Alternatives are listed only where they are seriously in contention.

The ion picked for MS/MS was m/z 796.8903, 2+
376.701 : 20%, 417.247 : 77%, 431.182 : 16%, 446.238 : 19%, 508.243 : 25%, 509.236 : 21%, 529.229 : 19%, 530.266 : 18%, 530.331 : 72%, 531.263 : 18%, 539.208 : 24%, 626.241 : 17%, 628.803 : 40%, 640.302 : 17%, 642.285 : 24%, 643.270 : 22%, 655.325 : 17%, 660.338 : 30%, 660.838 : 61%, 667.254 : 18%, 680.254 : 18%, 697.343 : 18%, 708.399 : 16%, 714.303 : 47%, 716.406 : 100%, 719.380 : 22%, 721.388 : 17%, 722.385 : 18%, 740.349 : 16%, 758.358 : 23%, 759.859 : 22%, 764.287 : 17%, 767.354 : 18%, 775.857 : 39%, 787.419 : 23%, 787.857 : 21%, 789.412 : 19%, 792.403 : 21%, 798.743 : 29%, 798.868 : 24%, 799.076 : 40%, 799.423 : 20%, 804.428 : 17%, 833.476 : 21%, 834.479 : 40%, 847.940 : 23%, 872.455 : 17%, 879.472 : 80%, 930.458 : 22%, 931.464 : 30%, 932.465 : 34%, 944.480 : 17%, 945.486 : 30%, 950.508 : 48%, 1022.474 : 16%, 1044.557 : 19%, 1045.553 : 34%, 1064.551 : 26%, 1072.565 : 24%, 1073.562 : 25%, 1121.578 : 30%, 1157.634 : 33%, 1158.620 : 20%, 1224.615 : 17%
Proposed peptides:
#1 LDENGNAYWLELR (99%)
PTMs: none
Formula: C71H105N19O23
Error: +1.9 ppm
Matched intensity: 31%
Cleavages seen: 8 of 12
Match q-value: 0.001
What each peak is: y3 at 417.247, y4 at 530.331, y5 at 716.406, y6 at 879.472, y7 at 950.508, y8 at 1064.551, y9 at 1121.578, y12²⁺ at 740.349, b5 at 529.229, b6 at 643.270, b7 at 714.303, b6-NH3 at 626.241

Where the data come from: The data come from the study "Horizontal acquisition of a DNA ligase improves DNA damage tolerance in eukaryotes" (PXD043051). Origin (species): Adineta vaga. Recorded for this sample: material: whole animal soluble protein extract. Protein cleavage by trypsin. Instrument | timsTOF Pro.